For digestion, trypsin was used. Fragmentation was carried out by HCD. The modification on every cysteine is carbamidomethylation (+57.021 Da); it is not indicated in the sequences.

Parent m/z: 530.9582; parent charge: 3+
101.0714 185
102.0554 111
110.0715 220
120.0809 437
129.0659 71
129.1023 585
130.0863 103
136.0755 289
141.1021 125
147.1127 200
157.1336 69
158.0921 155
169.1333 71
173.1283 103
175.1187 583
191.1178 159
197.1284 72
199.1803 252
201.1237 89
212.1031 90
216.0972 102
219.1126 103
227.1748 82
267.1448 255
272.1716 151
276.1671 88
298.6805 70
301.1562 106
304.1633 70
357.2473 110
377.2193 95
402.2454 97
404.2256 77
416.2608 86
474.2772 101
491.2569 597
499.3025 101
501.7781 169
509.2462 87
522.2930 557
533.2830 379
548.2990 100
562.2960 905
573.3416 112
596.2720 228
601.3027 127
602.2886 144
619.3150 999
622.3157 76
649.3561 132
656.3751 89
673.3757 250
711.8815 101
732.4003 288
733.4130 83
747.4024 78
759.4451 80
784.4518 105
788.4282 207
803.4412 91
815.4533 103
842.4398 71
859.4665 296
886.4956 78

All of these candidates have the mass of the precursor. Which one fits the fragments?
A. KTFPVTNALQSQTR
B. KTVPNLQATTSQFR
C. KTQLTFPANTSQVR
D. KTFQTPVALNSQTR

Option: A; peptide: KTFPVTNALQSQTR. Matched b and y ions by option: 12 for A, 1 for B, 2 for C and 5 for D.

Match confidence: 0.99
Identified fragments: imm. Q (101.0714) | imm. F (120.0809) | y1-NH3 (158.0921) | y1 (175.1187) | y2 (276.1671) | y5-H2O²⁺ (301.1562) | b3 (377.2193) | y3 (404.2256) | b4 (474.2772) | y4 (491.2569) | b5 (573.3416) | y5-H2O (601.3027) | y5-NH3 (602.2886) | y5 (619.3150) | b12-H2O²⁺ (649.3561) | b6-H2O (656.3751) | y6 (732.4003) | b7 (788.4282) | y7 (803.4412) | b8-NH3 (842.4398) | b8 (859.4665)